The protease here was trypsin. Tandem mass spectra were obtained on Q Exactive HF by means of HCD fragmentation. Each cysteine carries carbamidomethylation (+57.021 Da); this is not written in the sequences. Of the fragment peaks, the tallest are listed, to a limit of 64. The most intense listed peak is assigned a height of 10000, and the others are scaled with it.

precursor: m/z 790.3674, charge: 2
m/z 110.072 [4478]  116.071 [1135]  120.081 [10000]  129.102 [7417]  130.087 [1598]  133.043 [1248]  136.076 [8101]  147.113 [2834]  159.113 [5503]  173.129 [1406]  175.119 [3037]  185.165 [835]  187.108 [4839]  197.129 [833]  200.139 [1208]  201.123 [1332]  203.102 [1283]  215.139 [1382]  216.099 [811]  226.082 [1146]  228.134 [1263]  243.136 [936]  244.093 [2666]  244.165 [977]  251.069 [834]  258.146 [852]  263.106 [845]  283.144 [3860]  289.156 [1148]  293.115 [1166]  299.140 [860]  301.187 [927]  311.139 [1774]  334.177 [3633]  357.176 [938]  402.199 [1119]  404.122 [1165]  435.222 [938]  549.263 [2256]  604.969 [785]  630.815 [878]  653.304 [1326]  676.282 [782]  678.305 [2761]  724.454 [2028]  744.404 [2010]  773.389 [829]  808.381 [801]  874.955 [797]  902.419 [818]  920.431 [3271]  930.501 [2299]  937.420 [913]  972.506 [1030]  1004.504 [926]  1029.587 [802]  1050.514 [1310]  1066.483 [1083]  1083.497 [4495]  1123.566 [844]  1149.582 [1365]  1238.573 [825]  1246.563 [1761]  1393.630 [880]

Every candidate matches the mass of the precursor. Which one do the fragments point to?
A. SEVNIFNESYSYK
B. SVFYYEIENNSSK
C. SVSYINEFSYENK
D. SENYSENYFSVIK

Final answer: B, SVFYYEIENNSSK.

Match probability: 99%
Peak annotations:
147.113 y1
435.222 y4
549.263 y5
678.305 y6
920.431 y8
1083.497 y9
1246.563 y10
1393.630 y11
187.108 b2
334.177 b3
129.102 y1-H2O
130.087 y1-NH3
159.113 a2
215.139 int EI-CO
216.099 int EN-CO
226.082 int EN-H2O
243.136 int EI
244.093 int EN
283.144 int FY-CO
293.115 int YE
311.139 int FY
357.176 int IEN
120.081 imm F
136.076 imm Y